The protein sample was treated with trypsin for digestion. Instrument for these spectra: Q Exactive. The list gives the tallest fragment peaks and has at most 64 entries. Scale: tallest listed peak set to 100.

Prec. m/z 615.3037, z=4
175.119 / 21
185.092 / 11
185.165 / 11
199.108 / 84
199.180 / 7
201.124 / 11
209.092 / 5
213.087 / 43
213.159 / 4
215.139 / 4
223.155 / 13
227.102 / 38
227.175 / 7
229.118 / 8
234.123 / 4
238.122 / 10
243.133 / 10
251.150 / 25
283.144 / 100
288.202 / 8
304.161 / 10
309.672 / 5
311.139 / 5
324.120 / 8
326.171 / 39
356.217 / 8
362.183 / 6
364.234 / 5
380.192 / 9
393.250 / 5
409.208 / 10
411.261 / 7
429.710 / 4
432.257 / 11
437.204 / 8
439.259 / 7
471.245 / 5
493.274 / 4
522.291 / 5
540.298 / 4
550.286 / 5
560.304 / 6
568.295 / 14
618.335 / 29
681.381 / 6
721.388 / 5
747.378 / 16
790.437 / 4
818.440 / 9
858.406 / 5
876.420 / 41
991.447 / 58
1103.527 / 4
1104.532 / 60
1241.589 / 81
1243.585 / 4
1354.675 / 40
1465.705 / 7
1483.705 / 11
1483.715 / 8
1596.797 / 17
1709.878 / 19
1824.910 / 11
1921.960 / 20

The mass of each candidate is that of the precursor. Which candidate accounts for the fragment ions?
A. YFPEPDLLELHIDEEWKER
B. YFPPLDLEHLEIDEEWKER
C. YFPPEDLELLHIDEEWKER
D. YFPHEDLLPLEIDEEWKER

The answer is A. Per candidate, the matched b and y ions number 17 for A, 12 for B, 15 for C and 11 for D.

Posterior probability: 99%
Annotation:
m/z 175.119: y1
m/z 185.092: int PD-28
m/z 199.108: int PE-28
m/z 199.180: int LL-28
m/z 201.124: int DL-28
m/z 209.092: int PE-18
m/z 213.087: int PD
m/z 215.139: int LE-28
m/z 223.155: int LH-28
m/z 227.102: int PE
m/z 227.175: int LL
m/z 229.118: int DL
m/z 243.133: int LE
m/z 251.150: int LH
m/z 283.144: a2
m/z 304.161: y2
m/z 309.672: y4(2+)
m/z 311.139: b2
m/z 326.171: int PDL
m/z 356.217: int LLE
m/z 362.183: int ELH-18
m/z 364.234: int LHI
m/z 380.192: int ELH
m/z 429.710: y6-18(2+)
m/z 432.257: y3
m/z 471.245: int DLLE
m/z 493.274: int LELH
m/z 568.295: int PDLLE
m/z 618.335: y4
m/z 681.381: int PDLLEL
m/z 747.378: y5
m/z 858.406: y6-18
m/z 876.420: y6
m/z 991.447: y7
m/z 1104.532: b9
m/z 1241.589: y9
m/z 1354.675: b11
m/z 1465.705: y11-18
m/z 1483.715: y11
m/z 1596.797: y12
m/z 1709.878: y13
m/z 1824.910: y14
m/z 1921.960: y15